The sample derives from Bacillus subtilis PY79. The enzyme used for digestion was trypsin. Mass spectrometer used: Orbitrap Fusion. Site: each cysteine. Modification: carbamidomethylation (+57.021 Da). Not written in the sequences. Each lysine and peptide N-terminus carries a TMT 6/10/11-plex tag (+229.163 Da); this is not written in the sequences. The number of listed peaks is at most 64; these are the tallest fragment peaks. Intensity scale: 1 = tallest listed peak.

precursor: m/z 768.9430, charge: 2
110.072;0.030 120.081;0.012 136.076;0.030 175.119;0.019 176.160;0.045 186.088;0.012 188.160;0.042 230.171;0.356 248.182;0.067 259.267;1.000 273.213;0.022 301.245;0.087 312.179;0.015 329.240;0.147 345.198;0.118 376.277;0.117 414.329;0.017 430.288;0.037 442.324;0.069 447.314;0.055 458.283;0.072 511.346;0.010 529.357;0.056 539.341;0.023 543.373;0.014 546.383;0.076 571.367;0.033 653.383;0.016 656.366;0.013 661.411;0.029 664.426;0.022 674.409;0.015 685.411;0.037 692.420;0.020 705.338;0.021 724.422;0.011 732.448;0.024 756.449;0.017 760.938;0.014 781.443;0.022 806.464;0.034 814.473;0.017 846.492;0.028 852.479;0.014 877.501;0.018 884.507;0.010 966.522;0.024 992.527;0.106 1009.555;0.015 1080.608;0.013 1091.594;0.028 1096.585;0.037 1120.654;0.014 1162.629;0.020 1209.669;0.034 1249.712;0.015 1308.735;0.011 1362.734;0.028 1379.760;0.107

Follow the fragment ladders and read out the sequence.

The precursor, m/z 768.9430 with charge state 2+, has neutral mass 1535.871 Da.

Here is the y series, read from the C-terminus and starting from water plus a proton (19.018):
y1 376.277: +357.259 = K(+229.16)
y2 539.341: +163.064 = Y
y3 653.383: +114.042 = N
y4 724.422: +71.039 = A
y5 781.443: +57.021 = G
y6 852.479: +71.036 = A
y7 966.522: +114.043 = N
Intact peptide (MH+) less the final y ion: 570.36 = a gap that this step does not resolve

Series: b; read from: N-terminus; start: a proton (1.007):
b1 345.198: +344.191 = D with the terminal +229.16
b2 458.283: +113.085 = L/I
b3 571.367: +113.084 = L/I
b4 685.411: +114.044 = N
b5 756.449: +71.038 = A
b? 884.507: +128.058 = perhaps Q, or A + G (order unknown)
Remainder from the last b ion to MH+ minus water: 634.36 = a gap that this step does not resolve

So the match is DLINAGANYK, and its mass works out to 1535.871 Da. The mass differences alone cannot distinguish L from I.

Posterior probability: 0.99
Peak identities: 376.277 (y1 +K); 539.341 (y2 +Y); 653.383 (y3 +N); 724.422 (y4 +A); 781.443 (y5 +G); 852.479 (y6 +A); 966.522 (y7 +N); 345.198 (b1 +D); 458.283 (b2 +L); 571.367 (b3 +I); 685.411 (b4 +N); 756.449 (b5 +A); 884.507 (b7 +GA); 430.288 (a2); 543.373 (a3); 136.076 (Y immonium); 230.171 (intact tag)